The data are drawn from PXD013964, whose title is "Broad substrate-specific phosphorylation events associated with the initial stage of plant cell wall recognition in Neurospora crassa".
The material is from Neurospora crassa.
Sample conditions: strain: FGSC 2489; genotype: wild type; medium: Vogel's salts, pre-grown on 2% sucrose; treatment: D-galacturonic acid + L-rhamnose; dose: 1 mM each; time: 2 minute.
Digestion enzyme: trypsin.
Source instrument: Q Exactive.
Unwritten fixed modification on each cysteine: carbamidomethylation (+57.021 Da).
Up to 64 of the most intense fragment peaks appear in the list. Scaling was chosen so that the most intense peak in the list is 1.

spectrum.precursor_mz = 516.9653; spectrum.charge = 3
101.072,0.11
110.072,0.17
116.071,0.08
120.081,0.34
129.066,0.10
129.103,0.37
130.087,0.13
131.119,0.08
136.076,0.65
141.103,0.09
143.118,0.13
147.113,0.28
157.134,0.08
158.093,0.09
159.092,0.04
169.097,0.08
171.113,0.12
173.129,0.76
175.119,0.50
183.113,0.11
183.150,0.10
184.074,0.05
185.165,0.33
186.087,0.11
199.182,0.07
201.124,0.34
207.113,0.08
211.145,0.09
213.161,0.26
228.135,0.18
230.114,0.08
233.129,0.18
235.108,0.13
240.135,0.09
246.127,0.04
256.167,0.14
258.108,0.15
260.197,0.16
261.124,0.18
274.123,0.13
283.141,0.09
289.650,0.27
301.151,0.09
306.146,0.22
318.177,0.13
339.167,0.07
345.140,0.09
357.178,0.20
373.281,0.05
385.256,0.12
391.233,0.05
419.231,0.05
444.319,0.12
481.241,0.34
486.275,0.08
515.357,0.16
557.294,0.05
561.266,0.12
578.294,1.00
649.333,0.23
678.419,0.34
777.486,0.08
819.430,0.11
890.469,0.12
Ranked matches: {"VILCTGQVYAALLK": "99%"}
Monoisotopic mass: 1547.8745 Da | Error: -0.3 ppm | Intensity explained: 31% | Bonds covered: 9 of 13 | Protein: 2-oxoglutarate dehydrogenase, mitochondrial (tca-7, Q7SC30) | Organism: Neurospora crassa | Neutral mass: 1547.874 Da | Order not fixed by the main ion series: V1-I2, L3-C4, T5-Q7
What each peak is: 136.076 is immonium Y | 129.103 is y1-H2O | 678.419 is y6 | 185.165 is a2 | 147.113 is y1 | 213.161 is b2 | 306.146 is int. YAA | 515.357 is y5 | 260.197 is y2 | 256.167 is int. AAL | 130.087 is y1-NH3 | 444.319 is y4 | 101.072 is immonium Q | 486.275 is b4 | 777.486 is y7 | 419.231 is int. YAAL | 373.281 is y3